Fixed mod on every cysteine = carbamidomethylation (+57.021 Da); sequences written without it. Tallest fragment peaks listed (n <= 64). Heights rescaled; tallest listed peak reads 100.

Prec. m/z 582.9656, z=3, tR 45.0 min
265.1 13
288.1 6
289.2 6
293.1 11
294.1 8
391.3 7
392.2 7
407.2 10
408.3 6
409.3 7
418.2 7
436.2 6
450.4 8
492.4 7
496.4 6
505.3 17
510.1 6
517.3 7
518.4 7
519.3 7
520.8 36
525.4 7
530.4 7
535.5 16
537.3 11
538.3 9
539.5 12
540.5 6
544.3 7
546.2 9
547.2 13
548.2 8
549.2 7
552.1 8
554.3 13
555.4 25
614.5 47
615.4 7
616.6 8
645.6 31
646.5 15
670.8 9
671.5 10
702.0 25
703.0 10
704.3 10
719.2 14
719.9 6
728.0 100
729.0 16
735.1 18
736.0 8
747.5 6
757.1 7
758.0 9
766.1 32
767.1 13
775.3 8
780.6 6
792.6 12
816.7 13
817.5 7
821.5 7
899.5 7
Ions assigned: 418.2 [y4], 555.4 [y5 +H], 899.5 [y8 +ACI], 450.4 [y8^2], 535.5 [y10^2 +GI], 614.5 [y12^2 +TG], 670.8 [y13^2 +L], 728.0 [y14^2 +N], 293.1 [b2 +YE], 407.2 [b3 +N], 537.3 [y5-H2O], 265.1 [a2]
Possible identities:
  YENLTGGIACIHTAVK (99%)
Mass error: -1.2 ppm
Share of listed intensity explained: 32%
Backbone bonds with an ion: 7 of 15
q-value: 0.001
Protein match: 2-methoxy-6-polyprenyl-1,4-benzoquinol methylase, mitochondrial (TCDM_02223, V5BWN5)
Location: 240-255
Measured neutral mass: 1745.875 Da

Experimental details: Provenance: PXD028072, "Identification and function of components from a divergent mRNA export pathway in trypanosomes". The sample derives from Trypanosoma cruzi Dm28c. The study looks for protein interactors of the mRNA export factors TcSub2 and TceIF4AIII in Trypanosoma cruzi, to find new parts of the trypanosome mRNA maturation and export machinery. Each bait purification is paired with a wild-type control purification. Experimental condition: strain: Dm28c; genotype: wild type. Digestion protease: trypsin. Recorded on LTQ Orbitrap XL ETD. Fragment masses are of low resolution, good to about 0.5 m/z.